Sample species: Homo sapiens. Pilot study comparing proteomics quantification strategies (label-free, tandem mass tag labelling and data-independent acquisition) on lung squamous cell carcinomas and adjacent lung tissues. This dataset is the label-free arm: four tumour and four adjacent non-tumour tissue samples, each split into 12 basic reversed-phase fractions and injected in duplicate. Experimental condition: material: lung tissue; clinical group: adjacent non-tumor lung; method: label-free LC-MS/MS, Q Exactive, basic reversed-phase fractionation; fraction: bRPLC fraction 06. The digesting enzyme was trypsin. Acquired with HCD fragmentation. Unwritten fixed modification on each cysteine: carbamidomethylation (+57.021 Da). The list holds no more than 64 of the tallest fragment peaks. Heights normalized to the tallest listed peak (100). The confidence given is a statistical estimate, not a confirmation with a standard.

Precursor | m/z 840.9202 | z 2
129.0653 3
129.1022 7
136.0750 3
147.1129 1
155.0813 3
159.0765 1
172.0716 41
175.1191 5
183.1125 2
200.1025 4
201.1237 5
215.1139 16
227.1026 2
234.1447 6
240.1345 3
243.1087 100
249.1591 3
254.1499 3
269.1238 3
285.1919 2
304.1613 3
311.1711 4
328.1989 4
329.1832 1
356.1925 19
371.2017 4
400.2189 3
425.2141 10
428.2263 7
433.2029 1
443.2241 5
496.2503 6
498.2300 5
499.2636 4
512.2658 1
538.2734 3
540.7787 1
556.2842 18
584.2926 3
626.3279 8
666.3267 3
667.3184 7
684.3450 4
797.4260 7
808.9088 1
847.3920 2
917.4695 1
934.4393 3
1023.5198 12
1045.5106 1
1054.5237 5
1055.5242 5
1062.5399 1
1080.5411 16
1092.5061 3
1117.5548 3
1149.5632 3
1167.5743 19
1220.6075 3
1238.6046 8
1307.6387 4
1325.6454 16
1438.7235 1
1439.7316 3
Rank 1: [Carbamyl]-AGAISASGPELQGAGHSK
Confidence in the match: almost certain, 99%
Modified residues: carbamylation on the N-terminus | Precursor mass error: +1.9 ppm | Cleavages seen: 15 of 17 | Protein: Neuroblast differentiation-associated protein AHNAK (AHNAK, Q09666) | Protein positions: 226-243 | Organism: Homo sapiens | Observed mass: 1679.826 Da
Identified fragments:
y1 +K 147.1129
y2 +S 234.1447
y3 +H 371.2017
y4 +G 428.2263
y5 +A 499.2636
y6 +G 556.2842
y7 +Q 684.3450
y8 +L 797.4260
y10 +PE 1023.5198
y10 2+ 512.2658
y11 +G 1080.5411
y11 2+ 540.7787
y12 +S 1167.5743
y12 2+ 584.2926
y13 +A 1238.6046
y14 +S 1325.6454
y15 +I 1438.7235
b2 +[Carbamyl]-AG 172.0716
b3 +A 243.1087
b4 +I 356.1925
b5 +S 443.2241
y1-H2O 129.1022
y6-H2O 538.2734
y7-H2O 666.3267
y7-NH3 667.3184
y11-H2O 1062.5399
y12-H2O 1149.5632
y13-H2O 1220.6075
y14-H2O 1307.6387
b5-H2O 425.2141
b6-H2O 496.2503
a3 215.1139
a4 328.1989
int. GA 129.0653
int. GP 155.0813
int. SA 159.0765
int. IS-H2O 183.1125
int. IS 201.1237
int. PE 227.1026
int. GAIS 329.1832